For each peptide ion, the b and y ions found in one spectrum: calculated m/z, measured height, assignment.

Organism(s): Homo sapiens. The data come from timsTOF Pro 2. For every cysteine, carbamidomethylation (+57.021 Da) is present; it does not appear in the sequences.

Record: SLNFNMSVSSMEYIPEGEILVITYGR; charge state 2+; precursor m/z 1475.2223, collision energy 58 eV
-----
* 315.166 -> 999 [b_3]
* 395.204 -> 697 [y_3]
* 462.235 -> 791 [b_4]
* 496.251 -> 739 [y_4]
* 609.336 -> 916 [y_5]
* 707.318 -> 94 [b_6]
* 708.404 -> 812 [y_6]
* 794.350 -> 624 [b_7]
* 821.488 -> 312 [y_7]
* 893.419 -> 603 [b_8]
* 934.572 -> 395 [y_8]
* 980.451 -> 375 [b_9]
* 1120.636 -> 385 [y_10]
* 1198.523 -> 448 [b_11]
* 1249.679 -> 812 [y_11]
* 1346.731 -> 531 [y_12]
* 1459.816 -> 458 [y_13]
* 1603.713 -> 416 [b_14]
-----

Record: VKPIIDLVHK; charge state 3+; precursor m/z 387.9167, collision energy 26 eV
-----
* 228.171 -> 586 [b_2]
* 284.172 -> 370 [y_2]
* 383.240 -> 820 [y_3]
* 438.307 -> 567 [b_4]
* 467.790 -> 721 [y_8 2+]
* 496.324 -> 611 [y_4]
* 531.837 -> 709 [y_9 2+]
* 611.351 -> 55 [y_5]
* 666.419 -> 382 [b_6]
* 724.435 -> 999 [y_6]
* 779.503 -> 549 [b_7]
* 837.519 -> 734 [y_7]
* 934.572 -> 413 [y_8]
-----

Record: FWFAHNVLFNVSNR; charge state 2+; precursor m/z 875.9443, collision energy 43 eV
-----
* 334.155 -> 706 [b_2]
* 376.194 -> 752 [y_3]
* 481.223 -> 92 [b_3]
* 552.261 -> 82 [b_4]
* 589.305 -> 358 [y_5]
* 689.319 -> 605 [b_5]
* 736.374 -> 449 [y_6]
* 803.362 -> 596 [b_6]
* 849.458 -> 614 [y_7]
* 902.431 -> 999 [b_7]
* 948.526 -> 293 [y_8]
* 1015.515 -> 312 [b_8]
* 1062.569 -> 935 [y_9]
* 1199.628 -> 440 [y_10]
* 1270.665 -> 706 [y_11]
* 1417.734 -> 82 [y_12]
* 1603.813 -> 431 [y_13]
-----

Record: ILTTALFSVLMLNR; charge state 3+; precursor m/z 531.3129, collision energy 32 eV
-----
* 402.246 -> 464 [y_3]
* 500.308 -> 500 [b_5]
* 533.286 -> 508 [y_4]
* 613.392 -> 324 [b_6]
* 646.370 -> 833 [y_5]
* 745.439 -> 88 [y_6]
* 832.471 -> 526 [y_7]
* 979.539 -> 999 [y_8]
* 1092.623 -> 79 [y_9]
-----

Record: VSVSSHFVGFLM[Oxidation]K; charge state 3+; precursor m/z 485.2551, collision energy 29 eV
-----
* 277.654 -> 391 [y_4 2+]
* 294.148 -> 558 [y_2]
* 407.232 -> 469 [y_3]
* 497.763 -> 926 [y_8 2+]
* 524.267 -> 257 [b_10 2+]
* 541.279 -> 558 [y_9 2+]
* 554.301 -> 290 [y_4]
* 584.795 -> 597 [y_10 2+]
* 611.322 -> 653 [y_5]
* 634.329 -> 876 [y_11 2+]
* 677.845 -> 999 [y_12 2+]
* 710.391 -> 402 [y_6]
* 744.367 -> 346 [b_7]
* 843.436 -> 279 [b_8]
* 857.459 -> 262 [y_7]
* 994.518 -> 346 [y_8]
* 1047.526 -> 268 [b_10]
* 1168.582 -> 201 [y_10]
-----

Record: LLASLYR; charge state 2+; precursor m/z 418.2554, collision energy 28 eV
-----
* 385.245 -> 153 [b_4]
* 451.266 -> 196 [y_3]
* 538.298 -> 159 [y_4]
* 609.336 -> 999 [y_5]
* 722.420 -> 287 [y_6]
-----